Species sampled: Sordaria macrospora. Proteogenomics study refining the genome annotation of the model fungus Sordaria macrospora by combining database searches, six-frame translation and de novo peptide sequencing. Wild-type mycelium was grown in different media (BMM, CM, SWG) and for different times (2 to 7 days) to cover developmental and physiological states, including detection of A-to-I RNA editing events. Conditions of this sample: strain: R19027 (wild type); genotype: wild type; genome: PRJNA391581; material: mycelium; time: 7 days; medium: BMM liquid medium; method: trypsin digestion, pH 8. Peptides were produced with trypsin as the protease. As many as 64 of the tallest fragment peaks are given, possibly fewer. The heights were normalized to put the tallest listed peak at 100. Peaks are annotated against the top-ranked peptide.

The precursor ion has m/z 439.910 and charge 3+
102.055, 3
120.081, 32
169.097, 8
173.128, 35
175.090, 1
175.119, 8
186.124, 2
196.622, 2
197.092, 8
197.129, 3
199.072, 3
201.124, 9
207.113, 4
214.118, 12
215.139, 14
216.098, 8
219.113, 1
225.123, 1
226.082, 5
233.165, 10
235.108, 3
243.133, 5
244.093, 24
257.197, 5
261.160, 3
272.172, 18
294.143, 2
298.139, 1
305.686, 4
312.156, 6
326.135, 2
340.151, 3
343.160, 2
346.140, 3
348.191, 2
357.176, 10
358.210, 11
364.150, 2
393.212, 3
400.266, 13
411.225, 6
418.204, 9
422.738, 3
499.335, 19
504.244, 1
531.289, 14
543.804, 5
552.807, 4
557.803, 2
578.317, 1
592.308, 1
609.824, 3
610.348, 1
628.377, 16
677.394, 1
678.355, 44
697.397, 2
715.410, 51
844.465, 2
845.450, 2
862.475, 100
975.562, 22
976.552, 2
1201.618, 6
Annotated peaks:
y1	175.119
y2	272.172
y3	400.266
y4	499.335
y5	628.377
y6	715.410
y6^2	358.210
y7	862.475
y8	975.562
y9^2	552.807
y10^2	609.824
b2	214.118
b3	343.160
y5-H2O^2	305.686
y6-H2O	697.397
y7-H2O	844.465
y7-NH3	845.450
y7-H2O^2	422.738
y9-H2O^2	543.804
y10-NH3	1201.618
b2-NH3	197.092
b3-NH3	326.135
a2	186.124
int. FS-CO	207.113
int. EI-CO	215.139
int. NE-CO	216.098
int. EI-H2O	225.123
int. NE-H2O	226.082
int. IF-CO	233.165
int. FS	235.108
int. EI	243.133
int. NE	244.093
int. IF	261.160
int. FSE-H2O	346.140
int. IFS	348.191
int. NEI	357.176
int. FSE	364.150
int. NEIF	504.244
imm E	102.055
imm F	120.081
Proposed sequence: VNEIFSEVKPR (high)
Elemental formula: C59H96N16O18; Intensity explained: 73%; Backbone bonds with an ion: 10 of 10; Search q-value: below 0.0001; From protein: VWFA domain-containing protein (SMACR_07235, A0A8S8ZRC7); Position in protein: 170-180; Taxon: Sordaria macrospora; Stretches of unproven order: none